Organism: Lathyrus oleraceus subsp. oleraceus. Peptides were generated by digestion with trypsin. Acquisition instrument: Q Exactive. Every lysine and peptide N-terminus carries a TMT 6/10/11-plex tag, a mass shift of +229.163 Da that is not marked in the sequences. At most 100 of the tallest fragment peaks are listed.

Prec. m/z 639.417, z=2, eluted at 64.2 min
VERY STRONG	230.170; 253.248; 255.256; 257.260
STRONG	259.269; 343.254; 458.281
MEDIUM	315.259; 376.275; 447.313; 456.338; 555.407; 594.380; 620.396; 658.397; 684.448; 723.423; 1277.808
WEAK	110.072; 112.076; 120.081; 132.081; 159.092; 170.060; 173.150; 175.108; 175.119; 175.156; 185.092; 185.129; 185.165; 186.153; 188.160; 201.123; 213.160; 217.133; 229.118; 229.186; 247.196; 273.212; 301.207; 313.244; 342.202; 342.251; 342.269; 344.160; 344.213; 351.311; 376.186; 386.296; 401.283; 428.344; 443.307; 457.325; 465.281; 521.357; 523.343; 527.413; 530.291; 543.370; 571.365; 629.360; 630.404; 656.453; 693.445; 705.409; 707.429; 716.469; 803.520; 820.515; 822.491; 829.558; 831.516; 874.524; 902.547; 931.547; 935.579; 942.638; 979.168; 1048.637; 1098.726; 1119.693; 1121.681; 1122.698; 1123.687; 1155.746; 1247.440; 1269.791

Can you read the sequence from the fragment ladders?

Since the precursor at m/z 639.417 has charge 2+, its neutral mass is 1276.819 Da.

Here is the y series, read from the C-terminus and starting from water plus a proton (19.018):
y1 376.275: +357.257 = K(+229.16)
y2 447.313: +71.038 = A
y3 594.380: +147.067 = F
y4 723.423: +129.043 = E
y5 822.491: +99.068 = V
y6 935.579: +113.088 = L/I
Between the last y ion and the whole peptide (MH+): 342.25 = L/I with the terminal +229.16

b fragments, read from the N-terminus, starting with one proton (1.007):
b1 343.254: +342.247 = L/I with the terminal +229.16
b2 456.338: +113.084 = L/I
b3 555.407: +99.069 = V
b4 684.448: +129.041 = E
b5 831.516: +147.068 = F
b6 902.547: +71.031 = A
Going from the last b ion to the whole peptide (MH+ minus water): 357.27 = K(+229.16)

The match is LIVEFAK (calculated mass 1276.816 Da). The ladders do not distinguish L from I.

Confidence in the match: 0.99
Interpreted peaks: 120.081 (imm F) | 230.170 (cleaved tag) | 315.259 (a1) | 342.202 (internal IVE) | 343.254 (b1) | 376.186 (internal VEF) | 376.275 (y1) | 428.344 (a2) | 447.313 (y2) | 456.338 (b2) | 527.413 (a3) | 555.407 (b3) | 594.380 (y3) | 630.404 (precursor-H2O(2+)) | 656.453 (a4) | 684.448 (b4) | 705.409 (y4-H2O) | 723.423 (y4) | 803.520 (a5) | 822.491 (y5) | 831.516 (b5) | 902.547 (b6) | 935.579 (y6)